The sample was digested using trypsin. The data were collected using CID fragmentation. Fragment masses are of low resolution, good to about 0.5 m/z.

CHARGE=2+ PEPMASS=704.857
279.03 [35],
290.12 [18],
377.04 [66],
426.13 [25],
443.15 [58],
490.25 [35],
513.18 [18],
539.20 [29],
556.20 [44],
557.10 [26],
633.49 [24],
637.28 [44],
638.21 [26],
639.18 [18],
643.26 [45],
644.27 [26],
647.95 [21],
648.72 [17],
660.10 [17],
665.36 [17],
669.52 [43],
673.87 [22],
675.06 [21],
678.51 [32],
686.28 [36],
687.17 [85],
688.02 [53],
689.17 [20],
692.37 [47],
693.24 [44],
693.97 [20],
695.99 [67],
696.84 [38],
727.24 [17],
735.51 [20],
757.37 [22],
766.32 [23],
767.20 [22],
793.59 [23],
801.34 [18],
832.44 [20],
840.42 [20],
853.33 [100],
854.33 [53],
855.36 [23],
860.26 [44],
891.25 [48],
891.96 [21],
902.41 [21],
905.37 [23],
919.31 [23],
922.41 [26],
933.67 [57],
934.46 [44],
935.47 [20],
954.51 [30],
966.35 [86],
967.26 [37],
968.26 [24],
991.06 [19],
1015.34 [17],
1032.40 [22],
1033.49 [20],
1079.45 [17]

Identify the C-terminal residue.
R, that is, arginine.

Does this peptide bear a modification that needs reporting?
No, there is none to report.

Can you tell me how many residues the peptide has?
12 amino acid residues.

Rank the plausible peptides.
NTNLLSEFISDR (near certain)

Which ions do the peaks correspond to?
y2 = 290.12, y3 = 377.04, b4-NH3 = 426.13, b4 = 443.15, y4 = 490.25, b5-NH3 = 539.20, b5 = 556.20, y5 = 637.28, b6 = 643.26, y11++ = 647.95, precursor-H2O++ = 695.99, y6 = 766.32, y7 = 853.33, y7 isotope = 854.33, b8-NH3 = 902.41, b8 = 919.31, y8 = 966.35, y8 isotope = 967.26, b9 = 1032.40, y9 = 1079.45

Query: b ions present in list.
b4, b5, b6, b8 and b9.

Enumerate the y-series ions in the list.
y2, y3, y4, y5, y6, y7, y8, y9 and y11.